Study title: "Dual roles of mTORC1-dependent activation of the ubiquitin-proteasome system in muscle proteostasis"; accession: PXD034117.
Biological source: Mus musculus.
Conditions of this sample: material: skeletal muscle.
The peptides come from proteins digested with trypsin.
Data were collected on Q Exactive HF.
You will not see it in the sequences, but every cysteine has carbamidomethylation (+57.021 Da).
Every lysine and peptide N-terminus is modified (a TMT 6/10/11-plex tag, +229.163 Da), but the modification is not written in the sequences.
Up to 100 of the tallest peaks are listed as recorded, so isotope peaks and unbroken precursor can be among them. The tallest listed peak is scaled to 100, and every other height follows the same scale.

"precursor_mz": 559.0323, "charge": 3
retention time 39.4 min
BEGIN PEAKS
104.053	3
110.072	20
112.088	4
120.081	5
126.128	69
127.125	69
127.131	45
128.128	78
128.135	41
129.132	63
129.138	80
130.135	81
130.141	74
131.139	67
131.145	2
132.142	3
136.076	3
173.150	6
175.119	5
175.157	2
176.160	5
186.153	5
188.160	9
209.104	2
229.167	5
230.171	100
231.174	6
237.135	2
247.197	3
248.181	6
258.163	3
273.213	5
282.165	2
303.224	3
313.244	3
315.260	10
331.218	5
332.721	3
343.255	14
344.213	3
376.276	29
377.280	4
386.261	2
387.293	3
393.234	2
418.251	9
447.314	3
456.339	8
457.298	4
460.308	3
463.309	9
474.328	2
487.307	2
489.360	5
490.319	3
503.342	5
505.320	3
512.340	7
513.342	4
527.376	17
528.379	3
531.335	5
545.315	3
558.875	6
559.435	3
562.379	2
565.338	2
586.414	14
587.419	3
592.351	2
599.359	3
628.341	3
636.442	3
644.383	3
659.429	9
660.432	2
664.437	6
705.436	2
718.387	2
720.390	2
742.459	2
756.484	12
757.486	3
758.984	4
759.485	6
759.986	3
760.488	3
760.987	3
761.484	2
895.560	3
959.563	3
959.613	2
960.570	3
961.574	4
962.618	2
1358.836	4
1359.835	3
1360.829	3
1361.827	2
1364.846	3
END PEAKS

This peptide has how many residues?
Peptide length = 11 residues.

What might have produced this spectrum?
LLAHVRPPVSK
Assignment confidence: 99%

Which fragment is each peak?
y1 = 376.276; y2 = 463.309; y3 = 562.379; y4 = 659.429; y5 = 756.484; b1 = 343.255; b2 = 456.339; b3 = 527.376; b4 = 664.437; b4^2 = 332.721; b6^2 = 460.308; y6-17 = 895.560; a1 = 315.260; a4 = 636.442; int(HVR) = 393.234; imm(H) = 110.072; imm(R-17) = 112.088; whole tag = 230.171; reporter ion = 126.128; reporter ion = 127.125; reporter ion = 127.131; reporter ion = 128.128; reporter ion = 128.135; reporter ion = 129.132; reporter ion = 129.138; reporter ion = 130.135; reporter ion = 130.141; reporter ion = 131.139; reporter ion = 131.145; reporter ion isotope = 132.142; whole tag isotope = 231.174; y1 isotope = 377.280; b3 isotope = 528.379; y4 isotope = 660.432; y5 isotope = 757.486

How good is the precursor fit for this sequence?
The computed m/z is 559.0310; the error is therefore +2.4 ppm.

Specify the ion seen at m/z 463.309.
m/z: 463.309 | Ion: y2 | Description: the last 2 residues (SK), charge 1+

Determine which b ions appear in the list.
b1, b2, b3, b4 and b6.

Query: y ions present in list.
y1, y2, y3, y4 and y5.